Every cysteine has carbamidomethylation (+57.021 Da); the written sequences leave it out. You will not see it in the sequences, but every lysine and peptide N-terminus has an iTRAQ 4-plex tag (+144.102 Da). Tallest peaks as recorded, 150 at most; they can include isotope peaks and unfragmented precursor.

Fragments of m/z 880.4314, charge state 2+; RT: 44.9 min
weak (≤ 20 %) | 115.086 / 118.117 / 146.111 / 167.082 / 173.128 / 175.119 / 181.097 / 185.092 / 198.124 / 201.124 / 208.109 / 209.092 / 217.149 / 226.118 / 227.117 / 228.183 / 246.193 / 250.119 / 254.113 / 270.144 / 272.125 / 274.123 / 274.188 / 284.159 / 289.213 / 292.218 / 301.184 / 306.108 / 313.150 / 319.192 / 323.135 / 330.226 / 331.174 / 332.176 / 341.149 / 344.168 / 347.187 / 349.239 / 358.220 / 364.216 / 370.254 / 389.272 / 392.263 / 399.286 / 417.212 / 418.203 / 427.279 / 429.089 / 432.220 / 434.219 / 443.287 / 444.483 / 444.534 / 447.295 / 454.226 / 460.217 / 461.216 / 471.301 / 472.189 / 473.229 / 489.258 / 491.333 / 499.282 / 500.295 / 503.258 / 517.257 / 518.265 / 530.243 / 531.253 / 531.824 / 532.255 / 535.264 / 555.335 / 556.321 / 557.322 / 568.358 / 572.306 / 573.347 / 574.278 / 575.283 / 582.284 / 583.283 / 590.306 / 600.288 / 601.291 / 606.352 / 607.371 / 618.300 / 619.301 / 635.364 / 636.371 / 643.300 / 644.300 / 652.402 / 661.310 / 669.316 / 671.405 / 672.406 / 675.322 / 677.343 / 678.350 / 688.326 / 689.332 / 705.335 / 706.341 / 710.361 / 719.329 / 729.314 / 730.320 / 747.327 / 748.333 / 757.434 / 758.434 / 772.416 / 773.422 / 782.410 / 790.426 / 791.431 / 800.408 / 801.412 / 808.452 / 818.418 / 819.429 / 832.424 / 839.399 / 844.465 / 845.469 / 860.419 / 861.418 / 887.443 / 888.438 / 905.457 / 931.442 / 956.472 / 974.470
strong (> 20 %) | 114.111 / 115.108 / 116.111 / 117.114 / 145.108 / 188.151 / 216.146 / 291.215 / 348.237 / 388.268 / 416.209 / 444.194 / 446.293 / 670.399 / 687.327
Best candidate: AMSTT[Phospho]SISSPQPGK
Reliability: 60%
Not ruled out: AMSTTS[Phospho]ISSPQPGK, 25%; AMST[Phospho]TSISSPQPGK, 5%; AMS[Phospho]TTSISSPQPGK, 5%
Taxon: Homo sapiens | Neutral mass: 1758.848 Da
Annotated peaks (top candidate): tag reporter at 114.111, tag reporter at 115.108, tag reporter at 116.111, tag reporter at 117.114, tag reporter isotope at 118.117, tag ion at 145.108, tag ion isotope at 146.111, internal-SP-H2O at 167.082, internal-SI-CO at 173.128, internal-SP at 185.092, a1 at 188.151, internal-PQ-CO at 198.124, internal-SI at 201.124, b1 at 216.146, b1 isotope at 217.149, internal-PQ at 226.118, internal-SSP-H2O at 254.113, internal-SSP at 272.125, y1-NH3 at 274.188, y1 at 291.215, y1 isotope at 292.218, internal-SPQ at 313.150, a2 at 319.192, y2-H2O at 330.226, b2 at 347.187, y2 at 348.237, y2 isotope at 349.239, b3-H2O at 416.209, b3-H2O isotope at 417.212, y3-H2O at 427.279, b3 at 434.219, b4-H2O at 517.257, b4-H2O isotope at 518.265, b4 at 535.264, y4-H2O at 555.335, y4-NH3 at 556.321, y4-NH3 isotope at 557.322, y4 at 573.347, b5-H3PO4 at 618.300, b5-H3PO4 isotope at 619.301, y5 at 670.399, y5 isotope at 671.405, y5 2nd isotope at 672.406, b6-H3PO4 at 705.335, b6-H3PO4 isotope at 706.341, y6 at 757.434, y6 isotope at 758.434, b7-H3PO4 at 818.418, b7-H3PO4 isotope at 819.429, y7 at 844.465, y7 isotope at 845.469, b8-H3PO4 at 905.457

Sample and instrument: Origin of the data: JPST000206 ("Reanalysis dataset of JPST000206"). Sample: Homo sapiens. Quantitative phosphoproteomics comparing a metastatic clone of the colorectal cancer cell line HCT116 with its non-metastatic parent clone. Conditions of this sample: strain: HCT116; material: cells; extract: IMAC phosphopeptide enrichment; itraq mix: metastatic clone (116, 117) and non-metastatic parent clone (114, 115). Proteins were proteolysed with trypsin. Recorded on LTQ Orbitrap Velos.